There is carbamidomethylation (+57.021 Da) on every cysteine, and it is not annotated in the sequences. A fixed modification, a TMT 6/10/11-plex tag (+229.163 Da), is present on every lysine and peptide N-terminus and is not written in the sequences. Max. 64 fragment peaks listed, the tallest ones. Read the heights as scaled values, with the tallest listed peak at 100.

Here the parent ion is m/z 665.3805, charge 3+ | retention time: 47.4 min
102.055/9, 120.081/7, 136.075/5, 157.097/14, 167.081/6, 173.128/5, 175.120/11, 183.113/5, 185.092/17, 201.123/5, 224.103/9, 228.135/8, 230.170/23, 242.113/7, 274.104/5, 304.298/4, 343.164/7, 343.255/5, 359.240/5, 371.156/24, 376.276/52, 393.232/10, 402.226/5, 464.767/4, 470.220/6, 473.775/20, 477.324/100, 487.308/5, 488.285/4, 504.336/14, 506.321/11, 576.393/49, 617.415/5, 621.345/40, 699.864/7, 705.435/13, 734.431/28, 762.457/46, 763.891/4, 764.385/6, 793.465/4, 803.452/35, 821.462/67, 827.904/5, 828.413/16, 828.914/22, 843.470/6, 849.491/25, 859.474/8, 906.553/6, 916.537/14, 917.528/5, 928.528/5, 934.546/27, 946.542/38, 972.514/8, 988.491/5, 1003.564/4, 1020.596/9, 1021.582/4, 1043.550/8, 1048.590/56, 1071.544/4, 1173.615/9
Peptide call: YLDLSLNPSGEVTK, 0.99
Modifications: only the fixed ones
Elemental formula: C84[13C]8H150N18[15N]2O28
Monoisotopic mass: 1993.1138 Da
Cleavages seen: 13 of 13
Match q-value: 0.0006
Protein's organism: Rattus norvegicus
Identified fragments: 102.055 E immonium, 136.075 Y immonium, 157.097 int. PS-CO, 167.081 int. PS-H2O, 173.128 int. LS-CO, 183.113 int. LS-H2O, 185.092 int. PS, 201.123 int. LS, 224.103 int. PSG-H2O, 228.135 int. LN, 230.170 intact tag, 242.113 int. PSG, 274.104 int. SGE, 371.156 int. PSGE, 376.276 y1, 393.232 b1, 464.767 y7-H2O^2, 473.775 y7^2, 477.324 y2, 506.321 b2, 576.393 y3, 621.345 b3, 705.435 y4, 734.431 b4, 762.457 y5, 793.465 a5, 803.452 b5-H2O, 821.462 b5, 849.491 y6, 906.553 a6, 916.537 b6-H2O, 928.528 y7-H2O, 934.546 b6, 946.542 y7, 1020.596 a7, 1043.550 y8-NH3, 1048.590 b7

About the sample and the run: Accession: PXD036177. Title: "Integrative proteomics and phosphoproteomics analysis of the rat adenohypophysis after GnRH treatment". Species of origin: Rattus norvegicus. The proteins underwent trypsin digestion. MS2 spectra: HCD, acquired on Q Exactive HF.